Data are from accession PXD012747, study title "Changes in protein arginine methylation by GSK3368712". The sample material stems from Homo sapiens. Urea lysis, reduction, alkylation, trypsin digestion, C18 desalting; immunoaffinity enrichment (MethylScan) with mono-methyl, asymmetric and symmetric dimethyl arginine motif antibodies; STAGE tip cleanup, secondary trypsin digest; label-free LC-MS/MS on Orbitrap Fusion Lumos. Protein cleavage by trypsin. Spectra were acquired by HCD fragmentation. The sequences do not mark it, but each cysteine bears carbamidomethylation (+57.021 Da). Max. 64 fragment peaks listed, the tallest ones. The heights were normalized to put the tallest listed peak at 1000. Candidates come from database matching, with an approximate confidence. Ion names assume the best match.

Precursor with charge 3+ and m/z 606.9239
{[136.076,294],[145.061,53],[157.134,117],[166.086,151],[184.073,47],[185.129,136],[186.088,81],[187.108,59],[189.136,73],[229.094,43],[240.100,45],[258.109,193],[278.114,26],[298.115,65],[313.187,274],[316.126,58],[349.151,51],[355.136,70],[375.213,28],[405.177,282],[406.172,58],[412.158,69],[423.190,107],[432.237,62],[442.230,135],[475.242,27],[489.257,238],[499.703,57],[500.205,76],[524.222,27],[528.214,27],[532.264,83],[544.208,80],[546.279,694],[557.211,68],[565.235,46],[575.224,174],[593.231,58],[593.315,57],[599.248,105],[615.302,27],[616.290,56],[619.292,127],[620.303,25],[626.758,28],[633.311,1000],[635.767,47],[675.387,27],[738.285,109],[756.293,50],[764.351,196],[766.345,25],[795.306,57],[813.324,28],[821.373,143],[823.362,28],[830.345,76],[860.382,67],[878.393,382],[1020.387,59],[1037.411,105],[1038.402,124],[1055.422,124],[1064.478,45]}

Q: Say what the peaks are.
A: 189.136 is y1 +R[+14.0157]; 375.213 is y2 +W; 432.237 is y3 +G; 489.257 is y4 +G; 546.279 is y5 +G; 633.311 is y6 +S; 764.351 is y7 +M; 821.373 is y8 +G; 878.393 is y9 +G; 229.094 is b4; 316.126 is b5 +S; 593.231 is b8 +GGY; 756.293 is b9 +Y; 813.324 is b10 +G; 1055.422 is b13 +QGG; 615.302 is y6-H2O; 616.290 is y6-NH3; 860.382 is y9-H2O; 298.115 is b5-H2O; 355.136 is b6-H2O; 412.158 is b7-H2O; 575.224 is b8-H2O; 738.285 is b9-H2O; 795.306 is b10-H2O; 1037.411 is b13-H2O; 1038.402 is b13-NH3; 565.235 is a8; 145.061 is internal-GS; 186.088 is internal-GQ; 278.114 is internal-GGY; 349.151 is internal-YGQ; 406.172 is internal-YGQG; 136.076 is immonium Y

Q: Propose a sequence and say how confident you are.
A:
* GGGGSGGYYGQGGMSGGGWR[+14.0157] (confidence 0.99)

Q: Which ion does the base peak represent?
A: The peak at m/z 633.311 is the ion y6, which here means the last 6 residues (SGGGWR), charge 1+.

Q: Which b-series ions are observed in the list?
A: b4, b5, b8, b9, b10 and b13.

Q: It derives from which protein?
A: Heterogeneous nuclear ribonucleoprotein H3 (HNRNPH3, P31942), residues 324 to 343.

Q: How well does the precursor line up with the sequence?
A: With a calculated m/z of 606.9253, the error comes to -2.3 ppm.